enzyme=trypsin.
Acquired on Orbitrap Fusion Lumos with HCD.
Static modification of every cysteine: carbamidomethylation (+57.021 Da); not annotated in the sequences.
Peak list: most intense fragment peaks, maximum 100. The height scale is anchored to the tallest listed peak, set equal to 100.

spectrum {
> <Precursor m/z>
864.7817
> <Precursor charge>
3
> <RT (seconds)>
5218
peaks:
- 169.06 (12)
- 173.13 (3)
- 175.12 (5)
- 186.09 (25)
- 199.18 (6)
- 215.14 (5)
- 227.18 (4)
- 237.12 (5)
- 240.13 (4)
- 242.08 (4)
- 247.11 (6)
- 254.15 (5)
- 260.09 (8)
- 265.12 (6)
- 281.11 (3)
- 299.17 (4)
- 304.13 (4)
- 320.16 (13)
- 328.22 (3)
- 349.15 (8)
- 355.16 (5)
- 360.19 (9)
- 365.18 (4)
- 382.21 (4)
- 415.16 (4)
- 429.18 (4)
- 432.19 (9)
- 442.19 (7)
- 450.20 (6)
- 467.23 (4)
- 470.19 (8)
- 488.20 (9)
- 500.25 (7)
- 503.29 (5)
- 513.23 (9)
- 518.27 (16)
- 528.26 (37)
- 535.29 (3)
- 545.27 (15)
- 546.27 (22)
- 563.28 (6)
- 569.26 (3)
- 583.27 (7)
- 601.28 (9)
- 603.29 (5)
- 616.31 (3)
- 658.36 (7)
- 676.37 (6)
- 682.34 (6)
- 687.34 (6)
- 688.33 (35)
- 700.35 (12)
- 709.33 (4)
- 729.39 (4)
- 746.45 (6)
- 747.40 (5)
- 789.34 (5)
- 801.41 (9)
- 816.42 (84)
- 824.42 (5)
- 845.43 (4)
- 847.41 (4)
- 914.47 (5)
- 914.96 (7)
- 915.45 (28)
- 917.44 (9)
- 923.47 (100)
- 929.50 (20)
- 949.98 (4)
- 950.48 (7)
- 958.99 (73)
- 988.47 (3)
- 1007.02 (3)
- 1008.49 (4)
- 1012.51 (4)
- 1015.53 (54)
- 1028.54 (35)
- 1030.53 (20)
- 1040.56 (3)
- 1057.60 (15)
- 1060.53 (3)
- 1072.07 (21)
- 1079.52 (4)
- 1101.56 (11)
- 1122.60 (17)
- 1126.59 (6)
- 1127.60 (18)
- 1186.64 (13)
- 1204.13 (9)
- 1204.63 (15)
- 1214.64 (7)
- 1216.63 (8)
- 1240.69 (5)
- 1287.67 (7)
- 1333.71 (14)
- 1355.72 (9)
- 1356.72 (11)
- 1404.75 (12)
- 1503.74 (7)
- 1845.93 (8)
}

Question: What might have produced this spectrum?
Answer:
  GQYTLLAPTNEAFEKIPSETLNR (prob. 99%)

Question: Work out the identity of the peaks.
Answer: y16++ = 923.47; y7 = 816.42; y17++ = 958.99; y18++ = 1015.53; b2 = 186.09; y19++ = 1072.07; y8 = 929.50; y20++ = 1122.60; y21++ isotope = 1204.63; y9 = 1057.60; b5-H2O = 545.27; y11 = 1333.71; y10 = 1186.64; b2-NH3 = 169.06; y12 = 1404.75; b4-H2O = 432.19; internal-PTNEA = 513.23; y21++ = 1204.13; y16 = 1845.93; b3 = 349.15; y16-NH3++ = 914.96; y17-NH3++ = 950.48; internal-PTNE = 442.19; b6-H2O = 658.36; b4 = 450.20; internal-YT = 265.12; b5 = 563.28; b6 = 676.37; internal-YT-H2O = 247.11; internal-LL-CO = 199.18; b7 = 747.40; y1 = 175.12; internal-YT-CO = 237.12; internal-TL = 215.14; y16-H2O++ = 914.47; y4 = 503.29; y14++ = 824.42; b7-H2O = 729.39; internal-LL = 227.18; y17-H2O++ = 949.98; a5 = 535.29; internal-TLL = 328.22; y18-NH3++ = 1007.02

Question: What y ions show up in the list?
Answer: y1, y4, y7, y8, y9, y10, y11, y12, y14, y16, y17, y18, y19, y20 and y21.